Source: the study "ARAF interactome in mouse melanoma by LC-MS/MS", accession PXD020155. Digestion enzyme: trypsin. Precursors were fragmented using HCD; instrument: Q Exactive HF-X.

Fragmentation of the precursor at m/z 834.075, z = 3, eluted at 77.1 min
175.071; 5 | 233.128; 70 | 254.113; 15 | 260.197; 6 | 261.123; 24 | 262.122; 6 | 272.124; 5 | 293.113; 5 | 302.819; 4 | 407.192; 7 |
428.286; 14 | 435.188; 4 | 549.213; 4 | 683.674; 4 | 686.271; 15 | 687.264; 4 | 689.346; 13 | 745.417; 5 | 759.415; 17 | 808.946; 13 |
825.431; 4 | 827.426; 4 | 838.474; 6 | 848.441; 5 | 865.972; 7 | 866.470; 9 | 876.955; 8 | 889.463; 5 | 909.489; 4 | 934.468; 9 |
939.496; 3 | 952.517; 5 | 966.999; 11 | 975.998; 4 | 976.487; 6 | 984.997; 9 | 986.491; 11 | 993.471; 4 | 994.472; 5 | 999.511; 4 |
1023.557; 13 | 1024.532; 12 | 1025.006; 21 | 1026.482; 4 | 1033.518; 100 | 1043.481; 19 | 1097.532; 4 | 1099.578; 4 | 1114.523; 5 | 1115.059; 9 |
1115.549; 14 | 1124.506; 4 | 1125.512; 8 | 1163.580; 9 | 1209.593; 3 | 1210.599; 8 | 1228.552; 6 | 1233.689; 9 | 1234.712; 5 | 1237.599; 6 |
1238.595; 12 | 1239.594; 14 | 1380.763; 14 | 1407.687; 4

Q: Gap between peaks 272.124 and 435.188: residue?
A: The gap is 163.064, which matches tyrosine (Y), residue mass 163.063.

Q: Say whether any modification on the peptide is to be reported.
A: None to report.

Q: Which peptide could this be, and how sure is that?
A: SSPYPTDVARVVNAPIFHVNSDD (very strong, 99%)

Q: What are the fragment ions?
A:
175.071,b2
233.128,int. PY-CO
254.113,b3-H2O
261.123,int. PY
272.124,b3
407.192,a4
435.188,b4
549.213,y5
686.271,y6
825.431,b16-H2O²⁺
827.426,y15²⁺
876.955,y16²⁺
934.468,y17²⁺
975.998,y18-H2O²⁺
976.487,b18²⁺
984.997,y18²⁺
1024.532,y19-H2O²⁺
1025.006,y19-NH3²⁺
1033.518,y19²⁺
1043.481,y9
1114.523,y10
1115.059,y20²⁺
1163.580,y21²⁺
1228.552,y11

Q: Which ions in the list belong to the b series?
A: b2, b3, b4 and b18.

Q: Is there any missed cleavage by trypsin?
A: The sequence shows 1: after R10.

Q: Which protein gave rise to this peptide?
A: 2-oxoglutarate dehydrogenase complex component E1 (Ogdh, Q60597), residues 457 to 479.

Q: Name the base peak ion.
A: That peak, m/z 1033.518, is y19²⁺: the last 19 residues (PTDVARVVNAPIFHVNSDD), charge 2+.